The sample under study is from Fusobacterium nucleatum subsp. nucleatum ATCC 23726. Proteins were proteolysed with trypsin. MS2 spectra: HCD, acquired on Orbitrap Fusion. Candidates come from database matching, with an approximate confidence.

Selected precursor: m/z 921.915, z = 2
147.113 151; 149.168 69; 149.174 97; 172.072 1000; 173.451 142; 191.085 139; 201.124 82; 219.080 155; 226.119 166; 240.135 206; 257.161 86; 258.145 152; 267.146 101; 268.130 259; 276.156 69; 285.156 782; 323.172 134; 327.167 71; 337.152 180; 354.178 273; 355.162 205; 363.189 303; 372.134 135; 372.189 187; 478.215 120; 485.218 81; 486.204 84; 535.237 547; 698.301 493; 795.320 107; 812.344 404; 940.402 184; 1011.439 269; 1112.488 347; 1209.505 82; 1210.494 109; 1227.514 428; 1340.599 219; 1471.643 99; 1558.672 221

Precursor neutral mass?
1841.815 Da, found by subtracting 1.00728 from the m/z and multiplying the difference by 2.

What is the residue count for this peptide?
17 residues long.

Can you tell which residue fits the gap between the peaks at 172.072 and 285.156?
A residue mass of 113.084, that of leucine or isoleucine (L/I), matches the observed gap of 113.084.

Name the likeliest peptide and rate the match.
NGISMLDTAQNYGDSEK (confidence 99%)

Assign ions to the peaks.
ion	m/z
y1	147.113
b2	172.072
int. SM-CO	191.085
int. IS	201.124
int. SM	219.080
a3	257.161
y2-H2O	258.145
b3-H2O	267.146
b3-NH3	268.130
y2	276.156
b3	285.156
b4-H2O	354.178
b4-NH3	355.162
y3	363.189
b4	372.189
y4	478.215
b5-H2O	485.218
b5-NH3	486.204
y5	535.237
y6	698.301
y7-NH3	795.320
y7	812.344
y8	940.402
y9	1011.439
y10	1112.488
y11-H2O	1209.505
y11-NH3	1210.494
y11	1227.514
y12	1340.599
y13	1471.643
y14	1558.672

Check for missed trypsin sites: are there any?
Missed sites: 0.

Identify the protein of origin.
Oxidoreductase, aldo/keto reductase family protein (HMPREF0397_1947, D5RFG2), residues 36 to 52.

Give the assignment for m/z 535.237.
What appears at m/z 535.237 is y5, namely the last 5 residues (GDSEK), charge 1+.

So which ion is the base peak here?
The peak at m/z 172.072 is b2: the first 2 residues (NG), charge 1+.